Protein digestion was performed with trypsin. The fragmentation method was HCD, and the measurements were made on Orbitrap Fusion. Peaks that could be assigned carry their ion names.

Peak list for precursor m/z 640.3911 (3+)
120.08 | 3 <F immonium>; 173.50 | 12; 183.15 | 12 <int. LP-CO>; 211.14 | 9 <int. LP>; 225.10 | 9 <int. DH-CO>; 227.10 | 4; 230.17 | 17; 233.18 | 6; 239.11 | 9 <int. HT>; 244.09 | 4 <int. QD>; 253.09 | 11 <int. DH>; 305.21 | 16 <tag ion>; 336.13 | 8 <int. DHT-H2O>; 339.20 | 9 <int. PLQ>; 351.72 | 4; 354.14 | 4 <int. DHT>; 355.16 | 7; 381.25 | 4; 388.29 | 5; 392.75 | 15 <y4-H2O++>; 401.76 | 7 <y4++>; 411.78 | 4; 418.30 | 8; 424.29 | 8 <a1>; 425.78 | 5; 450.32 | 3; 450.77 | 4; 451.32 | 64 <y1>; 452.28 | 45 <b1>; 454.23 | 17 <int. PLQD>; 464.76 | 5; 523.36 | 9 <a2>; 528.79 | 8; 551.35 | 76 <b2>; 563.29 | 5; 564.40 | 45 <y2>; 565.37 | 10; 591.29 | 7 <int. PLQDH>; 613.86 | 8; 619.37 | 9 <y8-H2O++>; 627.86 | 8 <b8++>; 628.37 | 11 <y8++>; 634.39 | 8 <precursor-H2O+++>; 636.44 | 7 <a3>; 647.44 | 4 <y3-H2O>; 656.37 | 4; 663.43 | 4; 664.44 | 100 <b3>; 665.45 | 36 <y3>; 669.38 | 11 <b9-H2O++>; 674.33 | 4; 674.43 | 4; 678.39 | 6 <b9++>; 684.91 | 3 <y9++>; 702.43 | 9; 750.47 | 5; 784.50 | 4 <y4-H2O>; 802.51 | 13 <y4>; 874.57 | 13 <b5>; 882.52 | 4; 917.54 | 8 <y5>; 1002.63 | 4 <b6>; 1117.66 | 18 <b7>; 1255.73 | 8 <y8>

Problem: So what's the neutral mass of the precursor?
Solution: 1918.151 Da, found by subtracting 1.00728 from the m/z and multiplying the difference by 3.

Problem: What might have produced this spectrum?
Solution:
#1 [+304.2071]-FVLPLQDHTIK[+304.2071] (confidence 99%)